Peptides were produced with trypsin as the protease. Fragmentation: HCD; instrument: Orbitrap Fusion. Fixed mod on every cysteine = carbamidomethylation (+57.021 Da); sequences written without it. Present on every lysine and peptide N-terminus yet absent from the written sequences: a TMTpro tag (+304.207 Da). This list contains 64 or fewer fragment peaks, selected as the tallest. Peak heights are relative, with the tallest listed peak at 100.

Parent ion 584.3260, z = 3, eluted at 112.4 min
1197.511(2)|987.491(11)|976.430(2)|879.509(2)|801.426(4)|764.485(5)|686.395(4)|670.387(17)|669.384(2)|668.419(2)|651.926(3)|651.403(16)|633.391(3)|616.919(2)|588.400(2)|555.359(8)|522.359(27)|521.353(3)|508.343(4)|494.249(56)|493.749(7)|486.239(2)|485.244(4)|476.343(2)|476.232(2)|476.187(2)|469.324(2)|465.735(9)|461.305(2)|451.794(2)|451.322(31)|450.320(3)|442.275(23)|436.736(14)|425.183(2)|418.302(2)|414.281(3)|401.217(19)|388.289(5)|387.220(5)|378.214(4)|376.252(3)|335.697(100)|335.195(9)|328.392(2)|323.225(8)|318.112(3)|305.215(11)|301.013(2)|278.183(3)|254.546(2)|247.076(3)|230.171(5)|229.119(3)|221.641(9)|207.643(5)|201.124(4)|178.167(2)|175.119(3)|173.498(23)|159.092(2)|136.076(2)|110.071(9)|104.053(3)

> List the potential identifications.
HLDMADLEAK (almost certain, 99%)

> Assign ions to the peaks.
y1 +K at 451.322 | y2 +A at 522.359 | y3 +E at 651.403 | y4 +L at 764.485 | y5 +D at 879.509 | b1 +H at 442.275 | b1^2 at 221.641 | b2 +L at 555.359 | b2^2 at 278.183 | b3 +D at 670.387 | b3^2 at 335.697 | b4 +M at 801.426 | b4^2 at 401.217 | b5^2 +A at 436.736 | b6 +D at 987.491 | b6^2 at 494.249 | y3-H2O at 633.391 | b6-H2O^2 at 485.244 | a1 at 414.281 | internal LD-CO at 201.124 | internal LD at 229.119 | internal DM at 247.076 | internal DMA at 318.112 | immonium M at 104.053 | immonium H at 110.071 | intact tag at 305.215

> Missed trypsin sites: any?
Missed sites: 0.